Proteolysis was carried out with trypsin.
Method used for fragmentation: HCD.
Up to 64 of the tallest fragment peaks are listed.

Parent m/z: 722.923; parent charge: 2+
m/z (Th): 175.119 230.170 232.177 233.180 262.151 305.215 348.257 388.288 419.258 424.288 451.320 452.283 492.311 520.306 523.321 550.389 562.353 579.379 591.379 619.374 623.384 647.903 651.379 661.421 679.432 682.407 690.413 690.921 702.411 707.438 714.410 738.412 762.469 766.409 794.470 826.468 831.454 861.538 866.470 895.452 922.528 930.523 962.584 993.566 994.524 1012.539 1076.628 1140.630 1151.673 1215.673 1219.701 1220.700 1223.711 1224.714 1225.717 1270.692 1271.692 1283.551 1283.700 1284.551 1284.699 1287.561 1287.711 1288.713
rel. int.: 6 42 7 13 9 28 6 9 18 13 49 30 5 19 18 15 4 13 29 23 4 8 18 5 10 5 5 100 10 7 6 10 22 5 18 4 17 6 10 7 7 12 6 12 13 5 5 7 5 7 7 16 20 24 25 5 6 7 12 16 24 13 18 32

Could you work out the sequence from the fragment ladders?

Since the precursor at m/z 722.923 has charge 2+, its neutral mass is 1443.831 Da.

y series (read from the C-terminus; start 19.018, water plus a proton):
y1 451.320: +432.302 = K(+304.21)
y2 550.389: +99.069 = V
y3 679.432: +129.043 = E
y4 826.468: +147.036 = M(+15.99)
Going from the last y ion to the whole peptide (MH+): 618.37 = an unread stretch

b series, N-terminal residue first, counted from a proton (1.007):
b1 419.258: +418.251 = N with the terminal +304.21
b2 520.306: +101.048 = T
b3 619.374: +99.068 = V
b4 766.409: +147.035 = M(+15.99)
b5 895.452: +129.043 = E
b6 994.524: +99.072 = V
Last b ion to MH+ minus water: 432.30 = K(+304.21)

It matches [TMTpro]-NTVM[Oxidation]EVK[TMTpro], which is 1443.825 Da by calculation.

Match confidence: confident, 99%
Fragment assignments:
y1: 451.320
y2: 550.389
y3: 679.432
y4: 826.468
b1: 419.258
b2: 520.306
b3: 619.374
b4: 766.409
b5: 895.452
b6: 994.524
y3-H2O: 661.421
y4-CH4SO: 762.469
y5-CH4SO: 861.538
y6-CH4SO: 962.584
b4-CH4SO: 702.411
b5-CH4SO: 831.454
b6-CH4SO: 930.523
a2: 492.311
a3: 591.379
a4: 738.412
prec-CH4SO++: 690.921
prec-NH3++: 714.410
tag ion: 305.215